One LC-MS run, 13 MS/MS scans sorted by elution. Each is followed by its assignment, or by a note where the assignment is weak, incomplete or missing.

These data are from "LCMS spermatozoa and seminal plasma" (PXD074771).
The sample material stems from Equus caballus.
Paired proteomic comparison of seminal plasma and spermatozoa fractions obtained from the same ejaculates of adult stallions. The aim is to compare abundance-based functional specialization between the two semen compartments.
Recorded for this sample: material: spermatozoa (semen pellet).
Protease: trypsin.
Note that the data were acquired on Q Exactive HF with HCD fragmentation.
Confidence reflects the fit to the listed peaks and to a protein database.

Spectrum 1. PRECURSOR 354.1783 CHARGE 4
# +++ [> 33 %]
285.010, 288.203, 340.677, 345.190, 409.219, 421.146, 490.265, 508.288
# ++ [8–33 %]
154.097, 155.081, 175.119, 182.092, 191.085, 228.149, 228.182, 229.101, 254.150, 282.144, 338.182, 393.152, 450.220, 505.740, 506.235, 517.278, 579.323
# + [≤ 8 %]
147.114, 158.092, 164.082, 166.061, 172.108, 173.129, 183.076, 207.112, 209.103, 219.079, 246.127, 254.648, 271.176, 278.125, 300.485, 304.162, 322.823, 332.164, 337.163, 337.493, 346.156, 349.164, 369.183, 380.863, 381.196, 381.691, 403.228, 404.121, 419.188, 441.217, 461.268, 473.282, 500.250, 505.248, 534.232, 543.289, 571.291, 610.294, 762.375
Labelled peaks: 158.09 = y1-NH3 | 175.12 = y1 | 246.13 = a2 | 300.49 = y7^3 | 380.86 = y9^3 | 381.20 = y9^3 M+1 | 381.69 = y6^2 | 419.19 = y3 | 441.22 = y7-H2O^2 | 450.22 = y7^2 | 505.25 = y8-H2O^2 | 505.74 = y8-NH3^2 | 762.38 = y6
Suggested sequence: C[+57.0215]LLQHSK[+57.0215]AEDR (35%)

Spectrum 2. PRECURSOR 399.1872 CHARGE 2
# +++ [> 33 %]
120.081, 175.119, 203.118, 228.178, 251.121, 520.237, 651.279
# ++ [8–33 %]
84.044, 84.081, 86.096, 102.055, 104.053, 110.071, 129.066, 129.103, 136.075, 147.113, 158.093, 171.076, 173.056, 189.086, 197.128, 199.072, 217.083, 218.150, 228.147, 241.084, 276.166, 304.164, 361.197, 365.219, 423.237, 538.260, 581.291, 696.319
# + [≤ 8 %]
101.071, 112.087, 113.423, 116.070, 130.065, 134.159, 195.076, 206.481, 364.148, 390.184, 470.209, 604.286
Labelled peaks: 84.08 = K-NH3 immonium | 120.08 = F immonium | 129.10 = y1-H2O | 147.11 = y1 | 189.09 = a2 | 199.07 = b2-H2O | 217.08 = b2 | 218.15 = y2 | 364.15 = internal TDF | 365.22 = y3 | 390.18 = precursor-H2O^2 | 581.29 = y5 | 696.32 = y6
Suggested sequence: TDTDFAK (80%)

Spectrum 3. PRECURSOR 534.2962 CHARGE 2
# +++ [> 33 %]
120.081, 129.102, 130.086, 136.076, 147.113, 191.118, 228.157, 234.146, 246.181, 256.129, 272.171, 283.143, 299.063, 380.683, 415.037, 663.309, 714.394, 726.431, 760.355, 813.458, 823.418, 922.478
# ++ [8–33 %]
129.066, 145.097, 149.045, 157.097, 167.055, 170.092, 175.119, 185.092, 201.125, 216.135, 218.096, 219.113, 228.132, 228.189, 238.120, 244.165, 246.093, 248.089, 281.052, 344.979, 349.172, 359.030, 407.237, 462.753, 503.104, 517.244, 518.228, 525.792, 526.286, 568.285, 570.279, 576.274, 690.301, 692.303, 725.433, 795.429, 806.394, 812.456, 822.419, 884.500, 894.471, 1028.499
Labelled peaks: 129.10 = y1-H2O | 130.09 = y1-NH3 | 147.11 = y1 | 228.13 = a2 | 238.12 = b2-H2O | 246.18 = y2 | 256.13 = b2 | 725.43 = y6 | 795.43 = y7-NH3 | 812.46 = y7 | 822.42 = b7
Suggested sequence: [+27.9949]-VQSPRPEVK (90%)
Matched intensity: 19%

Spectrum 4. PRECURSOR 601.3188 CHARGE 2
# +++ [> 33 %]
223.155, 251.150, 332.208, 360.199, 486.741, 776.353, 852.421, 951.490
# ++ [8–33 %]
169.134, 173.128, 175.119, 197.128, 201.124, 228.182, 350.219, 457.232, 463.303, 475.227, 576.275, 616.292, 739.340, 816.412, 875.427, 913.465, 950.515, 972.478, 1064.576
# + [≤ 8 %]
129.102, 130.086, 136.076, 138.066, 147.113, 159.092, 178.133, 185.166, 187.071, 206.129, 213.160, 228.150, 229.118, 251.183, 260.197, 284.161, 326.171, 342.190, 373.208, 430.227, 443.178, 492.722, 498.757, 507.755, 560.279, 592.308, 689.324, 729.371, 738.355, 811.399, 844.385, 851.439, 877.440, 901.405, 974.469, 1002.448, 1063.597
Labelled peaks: 136.08 = Y immonium | 175.12 = y1 | 185.17 = internal LV-CO | 213.16 = internal LV | 223.16 = a2 | 251.15 = b2 | 332.21 = b3-H2O | 342.19 = y3-H2O | 350.22 = b3 | 360.20 = y3 | 463.30 = b4 | 475.23 = y4 | 576.28 = y5 | 739.34 = y6 | 852.42 = y7 | 951.49 = y8 | 1064.58 = y9
Suggested sequence: HLVIYTN[+0.9840]QGR (98%)
Matched intensity: 54%

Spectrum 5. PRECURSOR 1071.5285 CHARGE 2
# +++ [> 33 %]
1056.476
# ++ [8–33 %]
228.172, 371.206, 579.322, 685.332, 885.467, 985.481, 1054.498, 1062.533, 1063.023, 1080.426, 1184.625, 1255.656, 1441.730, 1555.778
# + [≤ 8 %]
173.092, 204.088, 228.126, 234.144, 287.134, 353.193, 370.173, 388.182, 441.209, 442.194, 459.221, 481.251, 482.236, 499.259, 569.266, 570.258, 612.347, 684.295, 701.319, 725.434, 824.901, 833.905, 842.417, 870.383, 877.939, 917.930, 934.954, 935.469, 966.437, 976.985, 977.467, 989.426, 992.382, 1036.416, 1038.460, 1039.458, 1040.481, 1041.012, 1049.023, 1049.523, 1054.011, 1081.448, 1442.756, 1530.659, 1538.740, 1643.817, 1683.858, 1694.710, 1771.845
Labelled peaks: 173.09 = b2 | 234.14 = y2 | 287.13 = internal ATN | 353.19 = y3-H2O | 370.17 = b4-H2O | 371.21 = y3 | 388.18 = b4 | 441.21 = b5-H2O | 442.19 = b5-NH3 | 459.22 = b5 | 481.25 = y4-H2O | 482.24 = y4-NH3 | 499.26 = y4 | 569.27 = b6-H2O | 570.26 = b6-NH3 | 612.35 = y5 | 684.30 = b7-NH3 | 701.32 = b7 | 725.43 = y6 | 833.91 = y13-NH3^2 | 842.42 = y13^2 | 870.38 = b8-NH3 | 877.94 = y14^2 | 885.47 = y7 | 934.95 = y15^2 | 976.99 = y16-NH3^2 | 985.48 = y16^2 | 1062.53 = precursor-H2O^2 | 1063.02 = precursor-NH3^2 | 1184.63 = y9 | 1255.66 = y10 | 1441.73 = y11 | 1538.74 = y12-NH3 | 1555.78 = y12 | 1643.82 = b14 | 1683.86 = y13 | 1771.85 = b15
Suggested sequence: TATNAQNWANK[+57.0215]C[+57.0215]LLQHSK (75%)

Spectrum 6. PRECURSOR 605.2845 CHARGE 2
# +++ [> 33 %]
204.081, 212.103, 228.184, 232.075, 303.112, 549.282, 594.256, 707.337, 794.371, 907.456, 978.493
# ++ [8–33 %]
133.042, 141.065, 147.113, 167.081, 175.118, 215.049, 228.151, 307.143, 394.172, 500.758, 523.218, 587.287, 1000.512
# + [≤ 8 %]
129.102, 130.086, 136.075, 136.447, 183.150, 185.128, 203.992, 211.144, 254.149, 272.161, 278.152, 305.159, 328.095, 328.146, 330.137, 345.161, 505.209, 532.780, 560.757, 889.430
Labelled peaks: 129.10 = y1-H2O | 130.09 = y1-NH3 | 133.04 = C(cam) immonium | 147.11 = y1 | 185.13 = internal AL | 204.08 = a2 | 232.08 = b2 | 254.15 = internal ALS-H2O | 272.16 = internal ALS | 303.11 = b3 | 307.14 = y2 | 345.16 = internal C[+57.0215]AL | 394.17 = y3 | 505.21 = y4-H2O | 523.22 = y4 | 560.76 = y10-H2O^2 | 594.26 = y5 | 707.34 = y6 | 794.37 = y7 | 907.46 = y8 | 978.49 = y9
Suggested sequence: AC[+57.0215]ALSIAESC[+57.0215]K (99%)
Matched intensity: 65%

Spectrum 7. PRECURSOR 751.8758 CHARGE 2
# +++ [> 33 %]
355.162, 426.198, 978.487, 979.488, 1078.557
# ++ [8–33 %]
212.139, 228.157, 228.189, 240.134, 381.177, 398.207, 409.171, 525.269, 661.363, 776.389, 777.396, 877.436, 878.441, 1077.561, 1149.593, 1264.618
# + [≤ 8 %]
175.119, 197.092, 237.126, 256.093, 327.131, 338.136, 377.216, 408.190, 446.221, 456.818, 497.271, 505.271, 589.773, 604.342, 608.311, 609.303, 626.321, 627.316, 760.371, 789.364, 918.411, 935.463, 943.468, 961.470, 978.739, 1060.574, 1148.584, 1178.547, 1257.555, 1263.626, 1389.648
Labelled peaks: 175.12 = y1 | 212.14 = a2 | 240.13 = b2 | 338.14 = b3-NH3 | 355.16 = b3 | 377.22 = y3 | 408.19 = b4-H2O | 409.17 = b4-NH3 | 426.20 = b4 | 497.27 = a5 | 505.27 = y4 | 525.27 = b5 | 604.34 = y5 | 608.31 = b6-H2O | 626.32 = b6 | 661.36 = y6 | 776.39 = y7 | 877.44 = y8 | 961.47 = y9-NH3 | 978.49 = y9 | 1077.56 = y10 | 1148.58 = y11 | 1263.63 = y12
Suggested sequence: [+26.0157]-VNDAVTTDGVQTTR (85%)
Matched intensity: 54%

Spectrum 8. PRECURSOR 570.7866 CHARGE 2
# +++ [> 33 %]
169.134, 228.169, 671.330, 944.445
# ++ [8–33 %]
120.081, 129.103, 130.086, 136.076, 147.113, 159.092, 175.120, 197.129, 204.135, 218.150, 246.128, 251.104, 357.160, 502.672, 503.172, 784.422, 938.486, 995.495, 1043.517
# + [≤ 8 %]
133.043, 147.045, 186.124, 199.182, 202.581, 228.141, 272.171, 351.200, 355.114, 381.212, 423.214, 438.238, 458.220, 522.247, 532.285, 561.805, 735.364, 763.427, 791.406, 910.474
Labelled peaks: 133.04 = C(cam) immonium | 169.13 = a2 | 175.12 = y1 | 197.13 = b2 | 357.16 = b3 | 671.33 = y6 | 784.42 = y7 | 944.45 = y8 | 1043.52 = y9
Suggested sequence: PVC[+57.0215]LPNPGMR (99%)
Matched intensity: 41%

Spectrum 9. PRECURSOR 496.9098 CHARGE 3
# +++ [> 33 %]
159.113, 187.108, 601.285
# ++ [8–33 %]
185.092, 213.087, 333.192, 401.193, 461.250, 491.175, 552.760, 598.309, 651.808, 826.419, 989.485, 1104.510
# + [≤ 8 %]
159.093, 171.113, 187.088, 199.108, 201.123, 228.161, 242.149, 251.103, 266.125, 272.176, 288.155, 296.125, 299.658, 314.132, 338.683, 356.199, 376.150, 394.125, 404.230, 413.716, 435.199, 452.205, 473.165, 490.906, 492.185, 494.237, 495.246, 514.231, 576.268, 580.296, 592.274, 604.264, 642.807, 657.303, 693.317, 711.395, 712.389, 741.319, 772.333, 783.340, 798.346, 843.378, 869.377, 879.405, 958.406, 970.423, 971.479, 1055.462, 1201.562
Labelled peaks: 159.09 = W immonium | 159.11 = a2 | 171.11 = internal TP-CO | 185.09 = internal PD-CO | 187.11 = b2 | 199.11 = internal TP | 201.12 = internal VT | 213.09 = internal PD | 266.13 = internal HGA | 288.16 = b3 | 296.13 = internal TPD-H2O | 299.66 = y5^2 | 314.13 = internal TPD | 333.19 = y2 | 356.20 = y6^2 | 376.15 = internal PDY | 394.13 = internal DYD | 401.19 = y10^3 | 404.23 = y3 | 413.72 = y7^2 | 452.21 = internal HGAW | 461.25 = y4 | 490.91 = precursor-H2O^3 | 491.18 = internal PDYD | 495.25 = y8^2 | 552.76 = y9^2 | 592.27 = y10-H2O^2 | 598.31 = y5 | 601.29 = y10^2 | 604.26 = internal PDYDL | 642.81 = y11-H2O^2 | 651.81 = y11^2 | 711.40 = y6 | 741.32 = internal PDYDLH | 826.42 = y7 | 971.48 = y8-H2O | 989.49 = y8 | 1104.51 = y9 | 1201.56 = y10
Suggested sequence: SVTPDYDLHGAWK (99%)
Matched intensity: 86%

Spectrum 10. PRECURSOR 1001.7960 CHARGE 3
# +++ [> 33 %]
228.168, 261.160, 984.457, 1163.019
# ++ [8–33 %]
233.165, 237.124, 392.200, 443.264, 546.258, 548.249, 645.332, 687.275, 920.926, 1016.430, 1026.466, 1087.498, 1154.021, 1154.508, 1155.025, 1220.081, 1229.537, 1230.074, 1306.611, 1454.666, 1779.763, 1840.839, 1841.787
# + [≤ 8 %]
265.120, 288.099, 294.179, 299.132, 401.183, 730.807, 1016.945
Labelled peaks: 233.17 = a2 | 261.16 = b2 | 265.12 = y4-NH3^2 | 294.18 = y2 | 299.13 = internal PNS | 392.20 = b3 | 546.26 = y4 | 548.25 = b5-H2O | 645.33 = y5 | 687.28 = internal PNSWSD | 920.93 = y15^2 | 1026.47 = y8 | 1154.02 = y19-H2O^2 | 1154.51 = y19-NH3^2 | 1163.02 = y19^2 | 1229.54 = b21^2 | 1306.61 = y22^2 | 1454.67 = y11 | 1840.84 = y15
Suggested sequence: LFMSSIPNSWSDAIQNWHDEVHDFK (90%)
Matched intensity: 53%

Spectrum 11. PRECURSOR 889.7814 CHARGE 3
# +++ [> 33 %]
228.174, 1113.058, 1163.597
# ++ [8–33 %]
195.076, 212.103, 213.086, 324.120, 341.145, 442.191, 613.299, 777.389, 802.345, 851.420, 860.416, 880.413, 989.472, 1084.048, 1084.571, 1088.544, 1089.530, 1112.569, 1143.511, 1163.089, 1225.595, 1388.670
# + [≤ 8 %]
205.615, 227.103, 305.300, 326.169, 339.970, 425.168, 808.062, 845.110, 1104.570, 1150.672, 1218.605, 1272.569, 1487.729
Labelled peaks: 195.08 = b2-NH3 | 212.10 = b2 | 213.09 = internal PD | 227.10 = internal PE | 324.12 = b3-NH3 | 326.17 = internal PDL | 341.15 = b3 | 425.17 = b4-NH3 | 442.19 = b4 | 613.30 = y12^2 | 860.42 = y9 | 989.47 = y10 | 1084.05 = y20^2 | 1088.54 = y11 | 1112.57 = y21^2 | 1163.09 = y22^2 | 1163.60 = y22^2 M+1 | 1218.61 = y23-H2O^2 | 1225.60 = y12 | 1388.67 = y13 | 1487.73 = y14
Suggested sequence: NPETGPDLLQLVYHVENAGATGVDR isolated at M+2 (90%)
Matched intensity: 51%

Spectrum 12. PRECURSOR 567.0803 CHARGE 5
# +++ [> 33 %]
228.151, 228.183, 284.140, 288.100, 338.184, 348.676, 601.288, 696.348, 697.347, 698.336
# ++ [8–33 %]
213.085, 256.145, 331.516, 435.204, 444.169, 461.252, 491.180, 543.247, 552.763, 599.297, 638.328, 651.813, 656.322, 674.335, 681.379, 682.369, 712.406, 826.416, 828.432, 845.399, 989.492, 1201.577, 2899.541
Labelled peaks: 444.17 = b5-H2O | 461.25 = y4 | 491.18 = internal PDYD | 543.25 = b6-H2O | 552.76 = y9^2 | 601.29 = y10^2 | 651.81 = y11^2 | 656.32 = b7-H2O | 674.34 = b7 | 826.42 = y7 | 989.49 = y8 | 1201.58 = y10
Suggested sequence: TTDGSVLLIPWC[+57.0215]SVTPDYDLHGAWK (90%)
Matched intensity: 29%

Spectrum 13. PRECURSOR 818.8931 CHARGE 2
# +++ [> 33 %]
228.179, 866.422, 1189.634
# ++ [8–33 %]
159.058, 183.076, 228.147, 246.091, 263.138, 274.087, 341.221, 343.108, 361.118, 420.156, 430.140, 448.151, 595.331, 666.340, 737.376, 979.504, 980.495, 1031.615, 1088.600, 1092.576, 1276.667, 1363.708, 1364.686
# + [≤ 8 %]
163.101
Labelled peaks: 159.06 = a1 | 246.09 = a2 | 274.09 = b2 | 343.11 = b3-H2O | 361.12 = b3 | 420.16 = a4 | 430.14 = b4-H2O | 448.15 = b4 | 595.33 = y10^2 | 666.34 = y5 | 737.38 = y6 | 866.42 = y7 | 979.50 = y8 | 1092.58 = y9 | 1189.63 = y10 | 1276.67 = y11 | 1363.71 = y12
Suggested sequence: [+26.0157]-C[+57.0215]SSSPLLEAC[+57.0215]AFLR (90%)
Matched intensity: 66%